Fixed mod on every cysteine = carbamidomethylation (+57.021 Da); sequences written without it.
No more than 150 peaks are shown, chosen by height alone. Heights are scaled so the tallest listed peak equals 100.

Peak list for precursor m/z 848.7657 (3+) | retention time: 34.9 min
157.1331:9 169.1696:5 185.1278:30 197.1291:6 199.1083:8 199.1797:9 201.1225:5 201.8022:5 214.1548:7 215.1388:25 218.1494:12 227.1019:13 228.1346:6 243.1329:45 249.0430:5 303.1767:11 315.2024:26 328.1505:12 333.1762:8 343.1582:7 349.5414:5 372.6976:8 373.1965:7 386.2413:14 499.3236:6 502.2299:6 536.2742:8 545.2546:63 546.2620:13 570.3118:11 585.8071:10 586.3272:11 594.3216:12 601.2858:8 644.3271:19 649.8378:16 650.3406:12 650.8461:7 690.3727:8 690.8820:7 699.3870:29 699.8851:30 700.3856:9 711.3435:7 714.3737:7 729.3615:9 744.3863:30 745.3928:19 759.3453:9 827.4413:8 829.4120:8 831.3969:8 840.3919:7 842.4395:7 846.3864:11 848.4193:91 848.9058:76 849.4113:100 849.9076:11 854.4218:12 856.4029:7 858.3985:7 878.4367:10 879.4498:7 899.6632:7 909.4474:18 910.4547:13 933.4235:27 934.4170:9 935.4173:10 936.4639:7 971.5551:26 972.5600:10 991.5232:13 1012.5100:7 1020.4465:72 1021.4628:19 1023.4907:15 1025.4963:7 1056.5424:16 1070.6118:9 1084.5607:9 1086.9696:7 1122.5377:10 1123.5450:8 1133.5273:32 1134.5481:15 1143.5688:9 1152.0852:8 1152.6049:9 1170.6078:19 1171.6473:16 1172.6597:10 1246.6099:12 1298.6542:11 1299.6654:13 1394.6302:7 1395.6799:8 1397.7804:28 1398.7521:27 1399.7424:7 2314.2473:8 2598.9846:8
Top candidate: LELDVKPEM(ox)VQLLSSSDVPDDAK
How sure: high
Alternatives: n/a
Molecular formula: C109H182N26O41S
Calculated mass: 2543.2677 Da
Mass error: +3.0 ppm
Matched intensity: 31%
Measured neutral mass: 2543.275 Da
Identified fragments: 1020.4465: y10, 545.2546: y5, 243.1329: b2, 1133.5273: y11, 933.4235: y9, 215.1388: a2, 1170.6078: b10, 644.3271: y6, 649.8378: b11²⁺, 1299.6654: b11 iso1, 546.2620: y5 iso1, 991.5232: b18-H2O²⁺, 650.3406: b11²⁺ iso1, 218.1494: y2, 1246.6099: y12, 570.3118: b5, 846.3864: y8, 1298.6542: b11, 585.8071: b10²⁺, 759.3453: y7, 1152.6049: b10-H2O, 333.1762: y3, 536.2742: b9²⁺, 650.8461: b11²⁺ iso2, 502.2299: internal-KPEM(ox), 201.1225: y2-NH3

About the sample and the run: The specimen is from Nicotiana benthamiana. Sample details: material: leaf. Peptides were produced with trypsin as the protease. The instrument in this experiment was Q Exactive; ions were fragmented by HCD.